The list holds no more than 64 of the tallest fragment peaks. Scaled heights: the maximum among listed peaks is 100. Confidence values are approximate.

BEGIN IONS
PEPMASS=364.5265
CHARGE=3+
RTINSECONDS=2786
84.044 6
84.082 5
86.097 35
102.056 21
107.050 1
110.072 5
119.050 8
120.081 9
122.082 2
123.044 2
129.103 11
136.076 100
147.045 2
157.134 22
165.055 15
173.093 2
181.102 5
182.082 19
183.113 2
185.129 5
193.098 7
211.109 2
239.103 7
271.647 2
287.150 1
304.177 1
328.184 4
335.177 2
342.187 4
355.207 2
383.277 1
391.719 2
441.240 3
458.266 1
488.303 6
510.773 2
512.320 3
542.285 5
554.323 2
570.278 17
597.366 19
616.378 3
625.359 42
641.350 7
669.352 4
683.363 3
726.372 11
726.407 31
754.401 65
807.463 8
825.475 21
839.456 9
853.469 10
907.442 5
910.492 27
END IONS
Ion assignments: 84.04 immonium E-H2O, 86.10 immonium L/I, 102.06 immonium E, 110.07 immonium H, 120.08 immonium F, 136.08 immonium Y, 157.13 a2, 182.08 y1, 185.13 b2, 239.10 y2, 304.18 b5-H2O²⁺, 441.24 internal FRH, 488.30 b4, 510.77 y8²⁺, 554.32 internal LFRH, 570.28 internal FRHE, 597.37 a5, 625.36 b5, 726.41 a6, 754.40 b6, 825.48 a7, 853.47 b7, 907.44 y7, 910.49 b8
Possible peptides:
* ALFRHEVGY, probability 99%
Modified residues: none
Calculated mass: 1090.5560 Da
Precursor error: +1.5 ppm
Bond coverage: 7 of 8
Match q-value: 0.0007
Source protein: Deoxyhypusine hydroxylase (DOHH, Q9BU89)
Species: Homo sapiens
Precursor neutral mass: 1090.558 Da
Stretches of unproven order: F3-R4

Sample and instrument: Organism of origin: Homo sapiens. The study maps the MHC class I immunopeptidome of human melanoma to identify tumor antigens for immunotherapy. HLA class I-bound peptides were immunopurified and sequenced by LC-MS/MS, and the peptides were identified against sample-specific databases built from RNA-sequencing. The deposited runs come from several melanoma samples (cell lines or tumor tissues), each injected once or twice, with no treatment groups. The sample: extract: MHC class I immunoprecipitated peptides. Measurement was carried out with no protease digestion. The instrument in this experiment was orbitrap.